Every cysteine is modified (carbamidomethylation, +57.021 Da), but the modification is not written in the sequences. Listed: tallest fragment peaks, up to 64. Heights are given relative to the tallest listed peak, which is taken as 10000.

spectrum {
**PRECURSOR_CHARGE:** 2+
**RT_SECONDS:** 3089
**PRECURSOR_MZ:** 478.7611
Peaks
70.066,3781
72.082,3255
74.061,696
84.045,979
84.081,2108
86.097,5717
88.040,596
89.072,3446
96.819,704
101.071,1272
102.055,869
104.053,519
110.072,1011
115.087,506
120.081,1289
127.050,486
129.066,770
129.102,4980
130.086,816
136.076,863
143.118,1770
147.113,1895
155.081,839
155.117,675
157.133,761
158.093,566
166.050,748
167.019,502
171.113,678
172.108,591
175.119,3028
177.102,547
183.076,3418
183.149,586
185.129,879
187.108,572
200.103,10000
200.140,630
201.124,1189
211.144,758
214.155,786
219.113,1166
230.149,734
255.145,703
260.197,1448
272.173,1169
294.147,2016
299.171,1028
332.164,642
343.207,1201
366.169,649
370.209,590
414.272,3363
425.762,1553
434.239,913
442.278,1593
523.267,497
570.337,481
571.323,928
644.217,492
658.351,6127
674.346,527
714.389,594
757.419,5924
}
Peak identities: 175.119 (y1) | 272.173 (y2) | 343.207 (y3) | 442.278 (y4) | 571.323 (y5) | 658.351 (y6) | 757.419 (y7) | 200.103 (b2) | 299.171 (b3) | 158.093 (y1-17) | 255.145 (y2-17) | 370.209 (y7-18^2) | 434.239 (y8-18^2) | 183.076 (b2-17) | 172.108 (a2) | 143.118 (int. VA-28) | 171.113 (int. VA) | 187.108 (int. VS) | 70.066 (immonium P) | 72.082 (immonium V) | 84.045 (immonium E-18) | 101.071 (immonium Q) | 102.055 (immonium E)
Candidates:
- AQVSEVAPR 99%
PTMs: none; Formula: C40H69N13O14; Calculated monoisotopic mass: 955.5087 Da; Mass error: -1.1 ppm; Explained intensity: 51%; Backbone bonds with an ion: 7 of 8; Order taken from the database: A1-Q2

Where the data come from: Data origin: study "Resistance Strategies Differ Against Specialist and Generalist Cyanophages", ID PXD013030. Experimental condition: organism: Synechococcus; treatment: cyanophage infection. Protease used: trypsin. Acquisition details: instrument Q Exactive, fragmentation HCD.